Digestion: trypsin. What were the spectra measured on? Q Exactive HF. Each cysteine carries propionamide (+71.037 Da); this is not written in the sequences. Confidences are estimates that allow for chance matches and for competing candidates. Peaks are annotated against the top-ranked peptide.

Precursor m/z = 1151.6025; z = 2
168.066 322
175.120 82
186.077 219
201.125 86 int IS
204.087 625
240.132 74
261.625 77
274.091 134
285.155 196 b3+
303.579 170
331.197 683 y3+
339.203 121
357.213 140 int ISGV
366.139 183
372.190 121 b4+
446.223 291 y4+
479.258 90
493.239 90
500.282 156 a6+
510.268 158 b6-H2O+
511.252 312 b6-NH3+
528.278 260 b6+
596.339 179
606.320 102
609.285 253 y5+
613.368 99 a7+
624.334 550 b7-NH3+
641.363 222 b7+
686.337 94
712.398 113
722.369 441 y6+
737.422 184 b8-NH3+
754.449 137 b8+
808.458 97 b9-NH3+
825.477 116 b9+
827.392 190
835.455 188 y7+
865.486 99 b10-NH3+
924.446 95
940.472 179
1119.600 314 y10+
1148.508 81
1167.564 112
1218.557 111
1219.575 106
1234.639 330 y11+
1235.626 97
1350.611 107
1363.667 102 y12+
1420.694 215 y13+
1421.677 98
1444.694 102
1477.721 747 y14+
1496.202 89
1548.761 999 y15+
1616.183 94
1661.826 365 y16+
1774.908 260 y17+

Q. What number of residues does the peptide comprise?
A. 23 residues.

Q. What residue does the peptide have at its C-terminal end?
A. Lysine, i.e. K.

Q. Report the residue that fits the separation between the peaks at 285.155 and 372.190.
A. The spacing comes out at 87.035. That corresponds to serine (S), residue mass 87.032.

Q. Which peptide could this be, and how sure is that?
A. GNISGVLIAGGEN(+0.98)GNIILYDPSK 98%

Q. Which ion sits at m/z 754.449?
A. For m/z 754.449, the assignment is b8+: the first 8 residues (GNISGVLI), charge 1+.

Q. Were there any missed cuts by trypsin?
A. Zero.